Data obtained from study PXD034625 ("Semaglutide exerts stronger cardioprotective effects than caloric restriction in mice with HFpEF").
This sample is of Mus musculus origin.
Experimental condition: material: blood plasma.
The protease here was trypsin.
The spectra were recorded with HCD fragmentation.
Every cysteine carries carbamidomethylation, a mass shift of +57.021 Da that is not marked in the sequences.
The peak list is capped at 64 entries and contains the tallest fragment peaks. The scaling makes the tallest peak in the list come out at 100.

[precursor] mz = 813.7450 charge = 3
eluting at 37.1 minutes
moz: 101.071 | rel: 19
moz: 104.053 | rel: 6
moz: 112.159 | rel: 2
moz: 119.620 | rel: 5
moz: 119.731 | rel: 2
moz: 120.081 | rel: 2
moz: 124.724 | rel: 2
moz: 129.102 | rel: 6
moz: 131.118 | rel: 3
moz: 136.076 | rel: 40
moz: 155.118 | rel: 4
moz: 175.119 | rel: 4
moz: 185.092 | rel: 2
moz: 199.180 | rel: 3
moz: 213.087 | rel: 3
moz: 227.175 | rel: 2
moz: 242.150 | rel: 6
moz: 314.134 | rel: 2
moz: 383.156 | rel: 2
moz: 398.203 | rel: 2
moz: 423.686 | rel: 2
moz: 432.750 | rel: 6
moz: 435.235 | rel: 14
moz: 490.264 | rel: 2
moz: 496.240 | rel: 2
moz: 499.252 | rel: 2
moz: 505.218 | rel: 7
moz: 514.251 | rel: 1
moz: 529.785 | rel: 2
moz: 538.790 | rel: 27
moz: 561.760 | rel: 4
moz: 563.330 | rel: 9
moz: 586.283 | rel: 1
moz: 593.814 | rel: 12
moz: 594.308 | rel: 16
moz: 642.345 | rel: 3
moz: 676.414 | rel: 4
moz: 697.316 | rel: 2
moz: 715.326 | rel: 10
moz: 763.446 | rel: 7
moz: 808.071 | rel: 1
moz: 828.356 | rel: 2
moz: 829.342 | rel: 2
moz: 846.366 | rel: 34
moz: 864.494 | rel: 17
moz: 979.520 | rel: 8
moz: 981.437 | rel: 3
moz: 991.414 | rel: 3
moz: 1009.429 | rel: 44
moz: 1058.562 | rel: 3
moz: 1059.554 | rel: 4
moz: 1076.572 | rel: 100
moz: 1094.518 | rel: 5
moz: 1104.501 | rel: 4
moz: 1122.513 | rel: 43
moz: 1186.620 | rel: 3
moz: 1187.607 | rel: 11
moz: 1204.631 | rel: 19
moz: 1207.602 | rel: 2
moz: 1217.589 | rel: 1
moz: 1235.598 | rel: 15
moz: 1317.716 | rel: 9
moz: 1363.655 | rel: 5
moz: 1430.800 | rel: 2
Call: (+26.02)-KGGETSEMYLIQPDTSIKPYR [60%]
Measured neutral mass: 2438.213 Da
Ions assigned: immonium Q at 101.071 | immonium M at 104.053 | immonium Y at 136.076 | b1 at 155.118 | y1 at 175.119 | int PD-CO at 185.092 | int LI-CO at 199.180 | int PD at 213.087 | int LI at 227.175 | int IQ at 242.150 | int PDT at 314.134 | b4 at 398.203 | b8^2 at 423.686 | y7^2 at 432.750 | y3 at 435.235 | y8^2 at 490.264 | b5 at 499.252 | b9^2 at 505.218 | int PDTSI at 514.251 | y9-H2O^2 at 529.785 | y9^2 at 538.790 | b10^2 at 561.760 | y4 at 563.330 | b6 at 586.283 | y10-H2O^2 at 593.814 | y10-NH3^2 at 594.308 | int PDTSIK at 642.345 | y5 at 676.414 | b7-H2O at 697.316 | b7 at 715.326 | y6 at 763.446 | precursor-NH3^3 at 808.071 | b8-H2O at 828.356 | b8-NH3 at 829.342 | b8 at 846.366 | y7 at 864.494 | y8 at 979.520 | a9 at 981.437 | b9-H2O at 991.414 | b9 at 1009.429 | y9-H2O at 1058.562 | y9-NH3 at 1059.554 | y9 at 1076.572 | a10 at 1094.518 | b10-H2O at 1104.501 | b10 at 1122.513 | y10-H2O at 1186.620 | y10-NH3 at 1187.607 | y10 at 1204.631 | a11 at 1207.602 | b11-H2O at 1217.589 | b11 at 1235.598 | y11 at 1317.716 | b12 at 1363.655 | y12 at 1430.800